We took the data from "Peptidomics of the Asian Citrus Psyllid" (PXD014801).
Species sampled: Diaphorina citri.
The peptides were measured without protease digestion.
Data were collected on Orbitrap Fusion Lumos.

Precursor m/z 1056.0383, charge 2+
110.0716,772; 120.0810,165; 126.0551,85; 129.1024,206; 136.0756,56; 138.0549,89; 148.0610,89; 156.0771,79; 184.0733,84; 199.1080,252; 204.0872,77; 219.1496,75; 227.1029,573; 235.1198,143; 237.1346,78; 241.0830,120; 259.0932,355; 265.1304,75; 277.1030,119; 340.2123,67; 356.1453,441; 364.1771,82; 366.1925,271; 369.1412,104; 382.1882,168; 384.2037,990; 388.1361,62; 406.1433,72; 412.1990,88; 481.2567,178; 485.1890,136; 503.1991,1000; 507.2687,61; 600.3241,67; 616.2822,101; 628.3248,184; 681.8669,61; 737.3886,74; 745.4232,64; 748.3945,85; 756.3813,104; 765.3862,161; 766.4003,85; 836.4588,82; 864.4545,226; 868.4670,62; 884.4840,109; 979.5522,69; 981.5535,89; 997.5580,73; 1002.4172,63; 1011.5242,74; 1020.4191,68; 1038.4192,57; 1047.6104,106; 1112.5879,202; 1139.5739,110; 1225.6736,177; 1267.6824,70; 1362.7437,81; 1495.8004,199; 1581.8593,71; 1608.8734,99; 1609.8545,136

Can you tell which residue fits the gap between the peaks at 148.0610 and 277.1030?
Gap: 129.0420 | Match: glutamate (E) | Residue mass: 129.0426

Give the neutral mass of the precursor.
Multiplying (m/z − 1.00728) by 2 gives a neutral mass of 2110.062 Da.

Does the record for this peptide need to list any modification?
Nope.

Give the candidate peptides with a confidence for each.
FVHPFHVFQKLDLPEEE
Reliability: very high, 99%

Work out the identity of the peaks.
110.07	imm(H)
120.08	imm(F)
148.06	y1
199.11	internal PE-CO
219.15	a2
227.10	internal PE
235.12	internal HP
237.13	internal VH
259.09	y2-H2O
277.10	y2
356.15	internal PEE
366.19	b3-H2O
382.19	internal HPF
384.20	b3
388.14	y3-H2O
406.14	y3
481.26	b4
485.19	y4-H2O
503.20	y4
616.28	y5
628.32	b5
737.39	a6
748.39	b12^2+
756.38	internal PFHVFQ
765.39	b6
836.46	a7
864.45	b7
1011.52	b8
1139.57	b9
1267.68	b10
1362.74	b11-H2O
1495.80	b12
1608.87	b13

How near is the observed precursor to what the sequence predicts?
m/z calculated: 1056.0335. Resulting error: +4.6 ppm.

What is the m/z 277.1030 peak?
The peak at m/z 277.1030 is the ion y2, which here means the last 2 residues (EE), charge 1+.